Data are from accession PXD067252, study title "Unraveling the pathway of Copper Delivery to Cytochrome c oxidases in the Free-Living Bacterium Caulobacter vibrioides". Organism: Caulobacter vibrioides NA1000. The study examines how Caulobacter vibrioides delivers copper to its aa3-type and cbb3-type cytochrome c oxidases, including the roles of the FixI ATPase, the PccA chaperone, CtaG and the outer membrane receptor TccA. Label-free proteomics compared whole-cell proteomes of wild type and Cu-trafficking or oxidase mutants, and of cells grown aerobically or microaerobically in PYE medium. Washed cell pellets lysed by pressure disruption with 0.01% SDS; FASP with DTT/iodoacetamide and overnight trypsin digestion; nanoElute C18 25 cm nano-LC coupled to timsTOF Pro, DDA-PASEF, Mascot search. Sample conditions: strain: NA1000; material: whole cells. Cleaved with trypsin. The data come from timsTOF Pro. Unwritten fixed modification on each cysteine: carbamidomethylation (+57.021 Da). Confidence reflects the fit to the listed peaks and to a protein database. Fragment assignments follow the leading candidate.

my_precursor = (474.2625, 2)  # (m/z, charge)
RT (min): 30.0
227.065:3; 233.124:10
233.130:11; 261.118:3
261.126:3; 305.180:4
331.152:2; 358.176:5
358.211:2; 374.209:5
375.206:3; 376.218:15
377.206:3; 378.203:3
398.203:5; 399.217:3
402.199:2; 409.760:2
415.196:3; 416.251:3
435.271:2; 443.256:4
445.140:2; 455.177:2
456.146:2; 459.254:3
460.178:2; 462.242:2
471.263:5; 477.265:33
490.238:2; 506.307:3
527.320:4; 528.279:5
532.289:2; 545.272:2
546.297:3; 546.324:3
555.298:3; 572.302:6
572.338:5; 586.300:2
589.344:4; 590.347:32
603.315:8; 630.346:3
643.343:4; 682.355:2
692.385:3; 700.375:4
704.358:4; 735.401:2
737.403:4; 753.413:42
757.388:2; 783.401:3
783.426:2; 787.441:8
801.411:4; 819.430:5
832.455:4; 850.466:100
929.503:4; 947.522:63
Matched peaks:
m/z 305.18: y3
m/z 376.22: y4
m/z 477.27: y5
m/z 590.35: y6
m/z 753.41: y7
m/z 377.21: y7++
m/z 850.47: y8
m/z 358.18: b3
m/z 471.26: b4
m/z 572.30: b5
m/z 643.34: b6
m/z 700.38: b7
m/z 801.41: b8
m/z 358.21: y4-H2O
m/z 459.25: y5-H2O
m/z 572.34: y6-H2O
m/z 735.40: y7-H2O
m/z 832.46: y8-H2O
m/z 682.36: b7-H2O
m/z 783.40: b8-H2O
m/z 947.52: precursor
m/z 374.21: int. PYI
m/z 378.20: int. YIT
m/z 603.32: int. PYITAG
Possible sequences:
1) PPYITAGTK (99%)
Protein match: Elongation factor P (efp, B8H1A0)
Protein positions: 164-172
Measured neutral mass: 946.510 Da
Stretches of unproven order: none